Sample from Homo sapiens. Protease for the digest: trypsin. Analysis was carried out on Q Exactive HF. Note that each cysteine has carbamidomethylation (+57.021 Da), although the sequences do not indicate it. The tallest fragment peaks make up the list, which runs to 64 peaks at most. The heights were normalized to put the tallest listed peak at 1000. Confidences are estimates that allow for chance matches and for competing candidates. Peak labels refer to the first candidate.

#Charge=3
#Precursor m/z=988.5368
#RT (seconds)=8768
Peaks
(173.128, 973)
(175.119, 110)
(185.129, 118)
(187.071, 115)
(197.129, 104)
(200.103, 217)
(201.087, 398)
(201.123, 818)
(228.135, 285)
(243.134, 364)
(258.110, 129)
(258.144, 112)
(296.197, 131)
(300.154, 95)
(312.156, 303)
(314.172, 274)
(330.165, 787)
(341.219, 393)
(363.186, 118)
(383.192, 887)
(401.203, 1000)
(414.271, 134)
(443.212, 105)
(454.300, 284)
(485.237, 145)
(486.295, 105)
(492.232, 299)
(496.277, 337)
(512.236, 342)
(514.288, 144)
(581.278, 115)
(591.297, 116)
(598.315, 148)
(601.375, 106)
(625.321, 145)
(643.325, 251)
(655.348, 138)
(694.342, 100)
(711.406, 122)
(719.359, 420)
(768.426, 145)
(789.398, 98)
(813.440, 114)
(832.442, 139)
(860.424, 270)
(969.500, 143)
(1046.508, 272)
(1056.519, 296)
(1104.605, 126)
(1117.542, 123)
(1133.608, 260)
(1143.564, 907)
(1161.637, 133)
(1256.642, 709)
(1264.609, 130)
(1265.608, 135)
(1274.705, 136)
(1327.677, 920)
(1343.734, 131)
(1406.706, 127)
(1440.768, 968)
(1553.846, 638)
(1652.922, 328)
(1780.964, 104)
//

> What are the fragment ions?
a2+ at 173.128, AI internal at 185.129, GE internal at 187.071, AQ internal at 200.103, EA internal at 201.087, b2+ at 201.123, QV internal at 228.135, LE internal at 243.134, GEA internal at 258.110, y2-H2O+ at 258.144, ELG internal at 300.154, b3-H2O+ at 312.156, LEA internal at 314.172, b3+ at 330.165, QVI internal at 341.219, y3+ at 363.186, b4-H2O+ at 383.192, b4+ at 401.203, EAIE internal at 443.212, QVIL internal at 454.300, a5+ at 486.295, y4+ at 492.232, b5-H2O+ at 496.277, b5+ at 514.288, y5+ at 591.297, b6-H2O+ at 625.321, b6+ at 643.325, y13-H2O++ at 655.348, y7+ at 719.359, y15-H2O++ at 768.426, b8+ at 813.440, y8+ at 832.442, y9+ at 969.500, y10+ at 1056.519, y22++ at 1104.605, y11+ at 1143.564, y12+ at 1256.642, y13+ at 1327.677, y14+ at 1440.768, y15+ at 1553.846, y16+ at 1652.922, y17+ at 1780.964

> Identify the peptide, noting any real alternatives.
1. SLEAIELGLGEAQVILALSSHLGAVESEK | 0.99

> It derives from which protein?
Kinesin light chain 2 (KLC2, Q9H0B6), residues 64 to 92.